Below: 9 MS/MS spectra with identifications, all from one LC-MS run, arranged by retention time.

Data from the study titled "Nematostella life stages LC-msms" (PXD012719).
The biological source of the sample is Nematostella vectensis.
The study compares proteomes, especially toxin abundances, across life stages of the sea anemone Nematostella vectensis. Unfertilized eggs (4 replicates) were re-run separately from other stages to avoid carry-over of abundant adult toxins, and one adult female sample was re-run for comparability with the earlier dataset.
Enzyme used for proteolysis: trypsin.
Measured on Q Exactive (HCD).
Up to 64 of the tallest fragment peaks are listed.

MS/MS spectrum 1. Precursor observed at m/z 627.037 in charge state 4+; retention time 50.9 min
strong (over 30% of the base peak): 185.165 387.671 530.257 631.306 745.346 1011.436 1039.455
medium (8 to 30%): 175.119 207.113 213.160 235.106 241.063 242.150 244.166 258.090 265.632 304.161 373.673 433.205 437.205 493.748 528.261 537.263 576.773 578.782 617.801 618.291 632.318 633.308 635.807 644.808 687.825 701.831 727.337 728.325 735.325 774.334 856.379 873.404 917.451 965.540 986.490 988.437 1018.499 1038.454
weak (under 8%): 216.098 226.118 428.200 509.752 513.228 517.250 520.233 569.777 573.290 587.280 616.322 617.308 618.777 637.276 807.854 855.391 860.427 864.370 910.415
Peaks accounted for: y1 at 175.119 | internal VL-28 at 185.165 | internal VL at 213.160 | internal TN at 216.098 | b2 at 258.090 | y4^2 at 265.632 | y2 at 304.161 | b6^2 at 387.671 | b7-18^2 at 428.200 | y3 at 433.205 | b7^2 at 437.205 | b8^2 at 493.748 | y4-17 at 513.228 | internal HELH at 517.250 | b9-18^2 at 528.261 | y4 at 530.257 | b9^2 at 537.263 | b10-18^2 at 578.782 | y5 at 631.306 | b11-18^2 at 635.807 | b5 at 637.276 | b11^2 at 644.808 | b12^2 at 701.831 | y6-18 at 727.337 | y6-17 at 728.325 | y6 at 745.346 | b6 at 774.334 | b14-17^2 at 807.854 | b7-18 at 855.391 | y7-17 at 856.379 | b7 at 873.404 | b8 at 986.490 | y8 at 988.437
Leading candidate: C[+57.0215]PHELHVLSTNNNDQNTPEER at M+1, probability 0.98
Calculated monoisotopic mass: 2503.1146 Da
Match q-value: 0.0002

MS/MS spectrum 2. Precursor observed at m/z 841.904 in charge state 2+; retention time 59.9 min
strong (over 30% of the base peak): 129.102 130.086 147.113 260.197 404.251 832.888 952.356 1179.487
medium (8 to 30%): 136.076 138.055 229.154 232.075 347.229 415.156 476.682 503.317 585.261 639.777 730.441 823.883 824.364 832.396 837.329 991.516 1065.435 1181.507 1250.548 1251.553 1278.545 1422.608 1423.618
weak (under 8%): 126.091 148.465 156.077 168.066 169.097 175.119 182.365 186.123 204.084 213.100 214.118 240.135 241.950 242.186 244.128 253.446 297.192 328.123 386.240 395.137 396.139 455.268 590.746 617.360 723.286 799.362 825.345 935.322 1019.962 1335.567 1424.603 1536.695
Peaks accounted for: y1-18 at 129.102 | y1-17 at 130.086 | Imm-Y at 136.076 | y1 at 147.113 | internal NV-28 at 186.123 | internal NV at 214.118 | y2-18 at 242.186 | internal VGS at 244.128 | y2 at 260.197 | y3 at 347.229 | y4-18 at 386.240 | y4 at 404.251 | b7^2 at 476.682 | y5 at 503.317 | y6 at 617.360 | b10^2 at 639.777 | b5 at 723.286 | y7 at 730.441 | precursor-18^2 at 832.396 | precursor-17^2 at 832.888 | b6 at 837.329 | b7-17 at 935.322 | b7 at 952.356 | b8 at 1065.435 | b9 at 1179.487 | a10 at 1250.548 | a10 iso1 at 1251.553 | b10 at 1278.545 | b11 at 1335.567 | b12 at 1422.608 | b12 iso1 at 1423.618
Leading candidate: RENC[+57.0215]YNDINVGSLK at M+1, probability 0.99
Calculated monoisotopic mass: 1680.7890 Da
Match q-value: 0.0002

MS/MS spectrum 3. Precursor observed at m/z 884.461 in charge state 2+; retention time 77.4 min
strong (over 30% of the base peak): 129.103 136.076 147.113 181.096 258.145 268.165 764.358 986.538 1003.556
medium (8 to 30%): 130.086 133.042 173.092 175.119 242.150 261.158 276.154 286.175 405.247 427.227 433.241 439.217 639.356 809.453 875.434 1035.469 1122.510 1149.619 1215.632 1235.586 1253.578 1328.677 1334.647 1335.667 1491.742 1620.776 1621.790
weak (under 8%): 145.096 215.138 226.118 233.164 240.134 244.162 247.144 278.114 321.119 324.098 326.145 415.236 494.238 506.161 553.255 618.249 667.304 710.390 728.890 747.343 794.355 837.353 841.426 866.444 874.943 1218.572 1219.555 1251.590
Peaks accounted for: y1-18 at 129.103 | y1-17 at 130.086 | Imm-Y at 136.076 | a2 at 145.096 | y1 at 147.113 | b2 at 173.092 | internal TL at 215.138 | internal LF-28 at 233.164 | internal FV at 247.144 | y2-18 at 258.145 | internal LF at 261.158 | b3-18 at 268.165 | y2 at 276.154 | internal NY at 278.114 | b3 at 286.175 | internal PNN at 326.145 | a4 at 405.247 | b4-18 at 415.236 | b4 at 433.241 | y3 at 439.217 | y4 at 553.255 | internal PNNYE at 618.249 | y5 at 667.304 | y6-17 at 747.343 | y6 at 764.358 | precursor-18^2 at 874.943 | precursor-17^2 at 875.434 | b9-17 at 986.538 | b9 at 1003.556 | y8 at 1035.469 | y9 at 1122.510 | y10-17 at 1218.572 | y10 at 1235.586 | b12 at 1328.677 | y11 at 1334.647 | b13 at 1491.742 | b14 at 1620.776 | b14 iso1 at 1621.790
Leading candidate: ATLFVLSRDPNNYEK at M+1, probability 0.99
Calculated monoisotopic mass: 1765.8999 Da
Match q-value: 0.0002

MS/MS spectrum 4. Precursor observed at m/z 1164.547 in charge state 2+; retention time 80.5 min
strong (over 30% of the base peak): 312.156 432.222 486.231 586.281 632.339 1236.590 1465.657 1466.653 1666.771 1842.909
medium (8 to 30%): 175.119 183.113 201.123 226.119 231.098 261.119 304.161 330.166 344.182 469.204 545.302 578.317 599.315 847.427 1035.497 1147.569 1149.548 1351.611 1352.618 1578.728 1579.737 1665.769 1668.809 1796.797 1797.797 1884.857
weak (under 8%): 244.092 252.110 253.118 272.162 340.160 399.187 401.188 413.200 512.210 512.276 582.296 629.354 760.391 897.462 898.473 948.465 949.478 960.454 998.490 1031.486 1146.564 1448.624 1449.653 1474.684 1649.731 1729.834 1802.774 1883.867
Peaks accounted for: y1 at 175.119 | b2-18 at 183.113 | b2 at 201.123 | internal TE at 231.098 | y2 at 304.161 | b3-18 at 312.156 | b3 at 330.166 | internal TEL at 344.182 | y3 at 432.222 | b5-18 at 512.276 | y4 at 545.302 | y5 at 632.339 | y6 at 760.391 | y7 at 847.427 | y8 at 948.465 | y9 at 1035.497 | y10 at 1149.548 | y11 at 1236.590 | y12 at 1351.611 | y12 iso1 at 1352.618 | y13-17 at 1448.624 | y13 at 1465.657 | y13 iso1 at 1466.653 | y14 at 1578.728 | y14 iso1 at 1579.737 | y15 at 1665.769 | y15 iso1 at 1666.771 | y16 at 1796.797 | y16 iso1 at 1797.797 | y17 at 1883.867 | y17 iso1 at 1884.857
Leading candidate: VTELSMSLNDSNSTSQSLQER at M+2, probability 0.98
Calculated monoisotopic mass: 2325.0754 Da
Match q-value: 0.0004

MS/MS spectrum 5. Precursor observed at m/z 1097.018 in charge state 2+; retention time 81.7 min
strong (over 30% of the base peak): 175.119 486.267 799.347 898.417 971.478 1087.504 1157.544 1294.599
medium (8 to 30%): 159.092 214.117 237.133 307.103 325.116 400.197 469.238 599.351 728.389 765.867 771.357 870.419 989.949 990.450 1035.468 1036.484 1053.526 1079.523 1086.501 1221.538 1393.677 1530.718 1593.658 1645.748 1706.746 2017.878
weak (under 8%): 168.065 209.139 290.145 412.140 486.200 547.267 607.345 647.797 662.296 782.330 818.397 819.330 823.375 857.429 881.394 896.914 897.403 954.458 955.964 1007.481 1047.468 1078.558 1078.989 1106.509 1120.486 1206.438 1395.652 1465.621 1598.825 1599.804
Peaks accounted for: Imm-W at 159.092 | y1 at 175.119 | internal HV-28 at 209.139 | b2 at 214.117 | internal HV at 237.133 | y2 at 290.145 | b3 at 400.197 | y4-17 at 469.238 | y4 at 486.267 | b4 at 547.267 | y5 at 599.351 | y11^2 at 647.797 | b5 at 662.296 | y6 at 728.389 | y13^2 at 765.867 | a6 at 771.357 | b6-17 at 782.330 | b6 at 799.347 | y14^2 at 823.375 | y7 at 857.429 | a7 at 870.419 | b7-17 at 881.394 | y15^2 at 896.914 | b7 at 898.417 | y8-17 at 954.458 | y8 at 971.478 | y16^2 at 989.949 | y16^2 iso1 at 990.450 | a8 at 1007.481 | b8 at 1035.468 | y9 at 1086.501 | precursor-18^2 at 1087.504 | b9 at 1106.509 | y10 at 1157.544 | b10 at 1221.538 | y11 at 1294.599 | y12 at 1393.677 | y13 at 1530.718 | b13 at 1593.658 | y14 at 1645.748 | b14 at 1706.746 | b17 at 2017.878
Leading candidate: VNWFDHVHADNEEIPVDR at M+1, probability 0.99
Calculated monoisotopic mass: 2191.0083 Da
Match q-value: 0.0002

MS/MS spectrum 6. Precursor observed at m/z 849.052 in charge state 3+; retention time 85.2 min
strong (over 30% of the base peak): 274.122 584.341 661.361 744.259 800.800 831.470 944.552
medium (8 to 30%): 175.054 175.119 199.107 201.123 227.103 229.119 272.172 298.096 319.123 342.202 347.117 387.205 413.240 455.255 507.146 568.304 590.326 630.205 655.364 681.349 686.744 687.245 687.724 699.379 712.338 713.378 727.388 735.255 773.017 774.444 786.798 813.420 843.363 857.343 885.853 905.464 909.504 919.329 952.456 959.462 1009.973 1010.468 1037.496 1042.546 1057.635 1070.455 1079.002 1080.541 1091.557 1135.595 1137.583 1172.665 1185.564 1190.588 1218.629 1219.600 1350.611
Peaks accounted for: y1 at 175.119 | a2 at 201.123 | b2 at 229.119 | internal C[+57.0215]H at 298.096 | internal DLI at 342.202 | y5 at 590.326 | y12^2 at 655.364 | y6 at 661.361 | b12^2 at 686.744 | b12^2 iso1 at 687.245 | y14^2 at 727.388 | b13-18^2 at 735.255 | b13^2 at 744.259 | y7 at 774.444 | b14^2 at 800.800 | y16^2 at 813.420 | y8 at 831.470 | b15^2 at 857.343 | b16^2 at 885.853 | b7 at 919.329 | y9 at 944.552 | y18^2 at 952.456 | y19^2 at 1009.973 | y19^2 iso1 at 1010.468 | y10 at 1057.635 | y11 at 1172.665
Leading candidate: IDC[+57.0215]HDYDGDGSHDLIGIANTSLR at M+1, probability 0.99
Calculated monoisotopic mass: 2543.1347 Da
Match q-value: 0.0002

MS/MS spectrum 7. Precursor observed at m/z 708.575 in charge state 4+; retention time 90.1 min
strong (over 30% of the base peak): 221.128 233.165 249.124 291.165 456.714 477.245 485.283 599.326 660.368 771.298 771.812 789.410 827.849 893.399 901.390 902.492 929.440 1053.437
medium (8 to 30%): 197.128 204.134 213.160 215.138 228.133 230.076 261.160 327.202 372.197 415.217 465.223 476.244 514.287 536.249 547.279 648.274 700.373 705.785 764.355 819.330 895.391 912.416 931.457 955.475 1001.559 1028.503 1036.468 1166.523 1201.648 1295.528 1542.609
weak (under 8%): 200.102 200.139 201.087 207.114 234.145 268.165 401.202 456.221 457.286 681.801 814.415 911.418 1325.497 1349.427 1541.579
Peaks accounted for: internal LN-28 at 200.139 | y2 at 204.134 | internal LN at 228.133 | internal ND at 230.076 | internal FI-28 at 233.165 | internal FI at 261.160 | y3 at 291.165 | b3 at 372.197 | b8-18^2 at 456.221 | b8-17^2 at 456.714 | a4 at 457.286 | b8^2 at 465.223 | y4 at 477.245 | b4 at 485.283 | internal YVWS at 536.249 | b5 at 599.326 | y11^2 at 648.274 | b6 at 700.373 | y12^2 at 705.785 | y13^2 at 771.298 | b7 at 814.415 | y14-17^2 at 819.330 | y14^2 at 827.849 | y15^2 at 901.390 | b8-18 at 911.418 | b8-17 at 912.416 | b8 at 929.440 | b9 at 1028.503 | y8 at 1036.468 | y11 at 1295.528
Leading candidate: RSQLNTNDVFIMDSGDHC[+57.0215]YVWSGK at M+2, probability 0.99
Calculated monoisotopic mass: 2828.2646 Da
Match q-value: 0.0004

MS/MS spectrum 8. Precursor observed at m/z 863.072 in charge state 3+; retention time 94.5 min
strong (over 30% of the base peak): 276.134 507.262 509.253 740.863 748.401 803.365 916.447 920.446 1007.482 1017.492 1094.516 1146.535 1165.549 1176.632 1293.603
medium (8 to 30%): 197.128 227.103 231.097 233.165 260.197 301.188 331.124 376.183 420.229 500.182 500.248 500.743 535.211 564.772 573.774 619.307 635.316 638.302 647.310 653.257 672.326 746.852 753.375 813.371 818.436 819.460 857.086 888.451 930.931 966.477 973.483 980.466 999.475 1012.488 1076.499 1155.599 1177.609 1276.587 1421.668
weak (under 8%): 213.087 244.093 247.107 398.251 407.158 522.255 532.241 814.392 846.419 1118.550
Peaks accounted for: internal TE-18 at 213.087 | internal TE at 231.097 | y2 at 260.197 | internal FQ at 276.134 | b3 at 398.251 | y3 at 420.229 | b9-18^2 at 500.248 | b9-17^2 at 500.743 | y4 at 507.262 | b9^2 at 509.253 | b10-18^2 at 564.772 | b10^2 at 573.774 | y5 at 635.316 | b11-18^2 at 638.302 | b11^2 at 647.310 | b6 at 672.326 | b13^2 at 746.852 | y6 at 748.401 | b7 at 803.365 | a8 at 888.451 | b8 at 916.447 | y8 at 920.446 | b9-18 at 999.475 | y9 at 1007.482 | b9 at 1017.492 | y10-18 at 1076.499 | y10 at 1094.516 | a10 at 1118.550 | b10 at 1146.535 | y11 at 1165.549 | b11-17 at 1276.587 | b11 at 1293.603 | b12 at 1421.668
Leading candidate: RLQC[+57.0215]GGMLTEFQASSGDLQSC[+57.0215]LK at M+1, probability 0.90 or RLQC[+57.0215]GGMLTEFQ[+0.9840]ASSGDLQSC[+57.0215]LK, probability 0.05
Calculated monoisotopic mass: 2585.2036 Da
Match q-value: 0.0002

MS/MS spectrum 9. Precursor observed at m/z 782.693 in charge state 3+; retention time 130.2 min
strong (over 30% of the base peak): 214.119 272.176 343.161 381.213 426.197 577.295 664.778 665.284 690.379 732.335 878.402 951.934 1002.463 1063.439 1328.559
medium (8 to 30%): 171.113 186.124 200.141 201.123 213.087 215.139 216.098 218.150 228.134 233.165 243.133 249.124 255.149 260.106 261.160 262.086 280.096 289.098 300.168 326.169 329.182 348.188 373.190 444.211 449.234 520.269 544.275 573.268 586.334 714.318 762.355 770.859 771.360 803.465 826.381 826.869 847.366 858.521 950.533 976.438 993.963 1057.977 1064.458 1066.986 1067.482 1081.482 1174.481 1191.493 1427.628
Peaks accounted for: a2 at 186.124 | y2-18 at 200.141 | y2-17 at 201.123 | b2 at 214.119 | internal LE-28 at 215.139 | internal SQ at 216.098 | y2 at 218.150 | internal LE at 243.133 | internal TF at 249.124 | internal SQI at 329.182 | b3 at 343.161 | y3 at 381.213 | b4-18 at 426.197 | b4 at 444.211 | y4 at 544.275 | b5-18 at 573.268 | y11^2 at 664.778 | y11^2 iso1 at 665.284 | y12^2 at 714.318 | y6 at 732.335 | y13-17^2 at 762.355 | y13^2 at 770.859 | y13^2 iso1 at 771.360 | y14-17^2 at 826.381 | y7 at 847.366 | y15^2 at 878.402 | y16^2 at 951.934 | y17^2 at 1002.463 | y18-18^2 at 1057.977 | y9 at 1063.439 | y18^2 at 1066.986 | y18^2 iso1 at 1067.482 | y10-17 at 1174.481 | y10 at 1191.493 | y11 at 1328.559 | y12 at 1427.628
Leading candidate: [+43.0058]-GLETFSQIVHQSEDGMYYAK, probability 0.85 or something else, probability 0.15
Calculated monoisotopic mass: 2345.0634 Da
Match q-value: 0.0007